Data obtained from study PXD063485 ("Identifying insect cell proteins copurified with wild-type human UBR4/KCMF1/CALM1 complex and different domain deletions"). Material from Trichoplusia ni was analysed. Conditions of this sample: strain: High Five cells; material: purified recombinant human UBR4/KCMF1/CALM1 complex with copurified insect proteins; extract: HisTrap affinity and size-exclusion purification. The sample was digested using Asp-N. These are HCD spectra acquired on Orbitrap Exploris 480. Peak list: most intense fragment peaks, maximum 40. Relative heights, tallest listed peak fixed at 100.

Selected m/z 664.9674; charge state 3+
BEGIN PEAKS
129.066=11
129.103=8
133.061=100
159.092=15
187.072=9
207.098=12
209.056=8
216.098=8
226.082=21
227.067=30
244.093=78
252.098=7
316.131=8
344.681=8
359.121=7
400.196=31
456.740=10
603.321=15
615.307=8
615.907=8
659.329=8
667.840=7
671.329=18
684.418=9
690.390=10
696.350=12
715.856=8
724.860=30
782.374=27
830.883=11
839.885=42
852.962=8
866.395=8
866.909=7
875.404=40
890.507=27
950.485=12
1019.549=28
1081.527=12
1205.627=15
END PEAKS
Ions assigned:
y2 +TS	207.098
y7	690.390
y9 +TV	890.507
y10 +E	1019.549
y11 +W	1205.627
y11++	603.321
y12++ +E	667.840
y13++ +G	696.350
y14++ +G	724.860
y15++ +D	782.374
y16++ +D	839.885
y17++ +A	875.404
b2 +DQ	244.093
y12-NH3++	659.329
y14-H2O++	715.856
y16-H2O++	830.883
y17-H2O++	866.395
b2-H2O	226.082
b2-NH3	227.067
a2	216.098
int GA	129.066
int AD	187.072
int EW	316.131
int ADDG	359.121
imm(W)	159.092
Candidate: DQADDGGEWETVRKGAATS
Match confidence: 0.99
PTMs: none | Elemental formula: C81H125N25O34 | Calculated monoisotopic mass: 1991.8821 Da | Precursor mass error: -0.9 ppm | Explained intensity: 66% | Bonds covered: 11 of 18 | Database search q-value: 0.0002 | Taxon: Trichoplusia ni | Precursor neutral mass: 1991.880 Da